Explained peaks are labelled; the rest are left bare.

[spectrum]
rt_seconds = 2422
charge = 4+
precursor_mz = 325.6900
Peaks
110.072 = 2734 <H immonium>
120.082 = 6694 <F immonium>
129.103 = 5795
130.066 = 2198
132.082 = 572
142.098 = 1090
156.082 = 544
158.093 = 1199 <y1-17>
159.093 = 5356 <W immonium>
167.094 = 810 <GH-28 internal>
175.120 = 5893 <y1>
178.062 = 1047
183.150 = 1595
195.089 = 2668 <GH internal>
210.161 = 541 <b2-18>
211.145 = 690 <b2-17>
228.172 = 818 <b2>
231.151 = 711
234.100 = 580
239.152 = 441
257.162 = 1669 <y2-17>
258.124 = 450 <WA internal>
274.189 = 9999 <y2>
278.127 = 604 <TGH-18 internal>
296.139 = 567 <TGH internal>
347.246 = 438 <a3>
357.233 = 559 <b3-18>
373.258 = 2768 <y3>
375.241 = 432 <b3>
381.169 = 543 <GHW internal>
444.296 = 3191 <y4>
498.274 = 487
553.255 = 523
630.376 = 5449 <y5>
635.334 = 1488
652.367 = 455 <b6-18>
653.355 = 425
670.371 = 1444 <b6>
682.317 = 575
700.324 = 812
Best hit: KVFTGHWAVVR - 99%
Molecular formula: C62H94N18O13
Calculated monoisotopic mass: 1298.7248 Da
Protein match: Endonuclease/exonuclease/phosphatase family domain-containing protein 1 (EEPD1, Q7L9B9)
Observed mass: 1298.731 Da

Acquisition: organism=Homo sapiens. Proteolytic enzyme: trypsin. Dissociation method: HCD.